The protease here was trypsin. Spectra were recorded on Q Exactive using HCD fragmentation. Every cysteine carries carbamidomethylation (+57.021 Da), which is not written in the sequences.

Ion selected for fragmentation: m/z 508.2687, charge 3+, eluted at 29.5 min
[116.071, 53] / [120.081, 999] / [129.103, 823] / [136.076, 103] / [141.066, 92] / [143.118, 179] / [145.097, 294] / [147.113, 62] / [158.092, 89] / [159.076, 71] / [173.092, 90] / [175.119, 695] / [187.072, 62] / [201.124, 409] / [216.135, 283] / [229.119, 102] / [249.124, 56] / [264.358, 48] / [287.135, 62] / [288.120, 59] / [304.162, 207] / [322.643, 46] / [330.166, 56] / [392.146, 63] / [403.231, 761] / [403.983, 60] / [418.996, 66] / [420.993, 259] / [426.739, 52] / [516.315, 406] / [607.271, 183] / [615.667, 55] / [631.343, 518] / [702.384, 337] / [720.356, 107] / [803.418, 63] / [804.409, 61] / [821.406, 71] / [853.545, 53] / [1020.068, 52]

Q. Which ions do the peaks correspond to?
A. y1 +R (175.119), y2 +E (304.162), y3 +V (403.231), y4 +L (516.315), y5 +D (631.343), y6 +A (702.384), b2 +SK (216.135), b5 +FED (607.271), b6 +L (720.356), b7 +T (821.406), y1-NH3 (158.092), y2-NH3 (287.135), int. TA-CO (145.097), int. AD-CO (159.076), int. TA (173.092), int. AD (187.072), int. DL-CO (201.124), int. DL (229.119), int. TAD (288.120), int. DLT (330.166), int. FED (392.146), imm. F (120.081)

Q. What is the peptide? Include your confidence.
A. SKFEDLTADLVER
Certainty: high

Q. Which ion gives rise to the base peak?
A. m/z 120.081 is due to imm. F, that is, the immonium ion of phenylalanine.

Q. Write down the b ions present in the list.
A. b2, b5, b6 and b7.

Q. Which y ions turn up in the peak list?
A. y1, y2, y3, y4, y5 and y6.

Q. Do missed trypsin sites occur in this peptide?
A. n = 1; after K2.